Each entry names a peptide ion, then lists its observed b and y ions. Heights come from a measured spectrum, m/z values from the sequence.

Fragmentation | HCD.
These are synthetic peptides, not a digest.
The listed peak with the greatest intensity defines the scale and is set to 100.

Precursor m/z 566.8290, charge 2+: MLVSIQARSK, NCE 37
{147.113, 4} y1
{234.145, 3} y2
{245.132, 70} b2
{295.174, 1} y5²⁺
{344.200, 8} b3
{351.716, 5} y6²⁺
{390.246, 4} y3
{395.233, 8} y7²⁺
{431.232, 2} b4
{444.767, 10} y8²⁺
{461.283, 12} y4
{501.309, 4} y9²⁺
{589.342, 35} y5
{702.426, 24} y6
{743.412, 1} b7
{789.458, 100} y7
{888.526, 80} y8
{899.513, 2} b8
{1001.610, 11} y9

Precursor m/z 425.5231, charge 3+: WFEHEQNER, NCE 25
{175.119, 7} y1
{273.635, 1} y4²⁺
{300.632, 1} b4²⁺
{304.162, 4} y2
{334.155, 1} b2
{338.156, 1} y5²⁺
{365.153, 1} b5²⁺
{406.686, 48} y6²⁺
{418.204, 13} y3
{463.198, 3} b3
{471.207, 20} y7²⁺
{544.741, 100} y8²⁺
{546.263, 14} y4
{600.257, 1} b4
{675.306, 17} y5
{729.299, 1} b5
{812.365, 6} y6
{941.407, 1} y7

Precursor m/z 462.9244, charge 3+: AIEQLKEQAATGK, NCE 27
{147.113, 2} y1
{185.128, 21} b2
{188.613, 1} y4²⁺
{204.134, 6} y2
{288.161, 1} y6²⁺
{305.182, 7} y3
{314.171, 2} b3
{352.682, 1} y7²⁺
{376.219, 5} y4
{416.730, 8} y8²⁺
{442.230, 1} b4
{447.256, 7} y5
{470.759, 1} b8²⁺
{473.272, 13} y9²⁺
{506.277, 1} b9²⁺
{537.301, 11} y10²⁺
{555.314, 1} b5
{575.315, 4} y6
{592.320, 1} b11²⁺
{601.822, 100} y11²⁺
{658.364, 8} y12²⁺
{704.357, 10} y7
{812.451, 1} b7
{832.452, 7} y8
{940.510, 1} b8
{945.536, 5} y9

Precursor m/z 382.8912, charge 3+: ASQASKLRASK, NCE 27
{147.113, 31} y1
{159.076, 30} b2
{351.735, 12} y6²⁺
{395.251, 33} y7²⁺
{421.746, 18} b8²⁺
{430.769, 100} y8²⁺
{494.799, 59} y9²⁺
{538.315, 75} y10²⁺
{574.367, 27} y5
{789.494, 15} y7
{860.531, 16} y8

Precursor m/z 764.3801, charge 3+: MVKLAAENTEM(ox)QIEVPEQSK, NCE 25
{147.113, 2} y1
{231.116, 4} b2
{234.145, 6} y2
{294.653, 6} y5²⁺
{344.187, 2} y6²⁺
{359.211, 3} b3
{362.203, 6} y3
{472.295, 5} b4
{479.755, 2} b9²⁺
{491.246, 2} y4
{529.280, 2} y9²⁺
{543.332, 11} b5
{544.276, 4} b10²⁺
{588.299, 100} y5
{602.798, 15} y10²⁺
{614.369, 8} b6
{617.794, 9} b11²⁺
{667.319, 3} y11²⁺
{681.823, 22} b12²⁺
{687.367, 25} y6
{717.843, 4} y12²⁺
{738.365, 18} b13²⁺
{774.864, 3} y13²⁺
{802.887, 17} b14²⁺
{816.410, 74} y7
{852.421, 9} b15²⁺
{857.455, 6} b8
{874.904, 2} y15²⁺
{929.494, 25} y8
{958.503, 4} b9
{1031.012, 4} y18²⁺
{1057.552, 10} y9
{1087.545, 11} b10
{1204.588, 8} y10
{1234.581, 8} b11
{1333.630, 2} y11
{1362.639, 7} b12
{1475.723, 2} b13
{1703.834, 2} b15

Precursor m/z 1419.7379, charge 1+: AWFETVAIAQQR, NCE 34
{175.119, 88} y1
{258.124, 55} b2
{303.178, 28} y2
{405.192, 33} b3
{431.236, 14} y3
{502.273, 50} y4
{534.235, 29} b4
{615.357, 20} y5
{635.282, 41} b5
{686.394, 32} y6
{734.351, 34} b6
{785.463, 17} y7
{805.388, 61} b7
{886.510, 100} y8
{918.472, 25} b8
{1015.553, 16} y9